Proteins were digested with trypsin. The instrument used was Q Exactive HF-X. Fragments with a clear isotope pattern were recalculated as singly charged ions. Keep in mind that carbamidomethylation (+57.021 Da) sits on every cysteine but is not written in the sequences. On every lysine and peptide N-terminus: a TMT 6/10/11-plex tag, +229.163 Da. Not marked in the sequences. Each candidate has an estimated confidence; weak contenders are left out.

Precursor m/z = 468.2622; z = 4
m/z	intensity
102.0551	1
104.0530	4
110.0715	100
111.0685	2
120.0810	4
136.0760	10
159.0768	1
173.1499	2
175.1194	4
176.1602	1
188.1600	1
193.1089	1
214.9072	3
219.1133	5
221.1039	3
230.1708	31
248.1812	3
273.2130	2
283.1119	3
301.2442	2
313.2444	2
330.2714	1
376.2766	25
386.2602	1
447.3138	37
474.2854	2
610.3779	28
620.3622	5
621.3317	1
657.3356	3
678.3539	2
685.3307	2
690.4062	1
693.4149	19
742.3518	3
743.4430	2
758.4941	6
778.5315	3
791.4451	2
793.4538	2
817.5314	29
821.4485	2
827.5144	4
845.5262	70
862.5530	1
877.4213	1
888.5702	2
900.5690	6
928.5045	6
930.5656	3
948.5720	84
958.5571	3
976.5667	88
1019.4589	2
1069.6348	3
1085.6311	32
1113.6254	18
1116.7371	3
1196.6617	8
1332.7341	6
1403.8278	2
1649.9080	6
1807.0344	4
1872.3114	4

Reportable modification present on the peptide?
Yes - oxidation on M8.

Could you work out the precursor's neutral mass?
Neutral mass = 4 × (m/z − 1.00728) = 1869.020 Da.

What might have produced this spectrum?
1) GKGGSMHM[+15.9949]YAK (confidence 99%)

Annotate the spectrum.
104.0530: immonium M, 110.0715: immonium H, 136.0760: immonium Y, 230.1708: intact tag, 376.2766: y1, 447.3138: y2, 610.3779: y3, 693.4149: y4-64, 758.4941: b4, 817.5314: a5, 827.5144: b5-18, 845.5262: b5, 948.5720: a6, 958.5571: b6-18, 976.5667: b6, 1085.6311: a7, 1113.6254: b7, 1196.6617: b8-64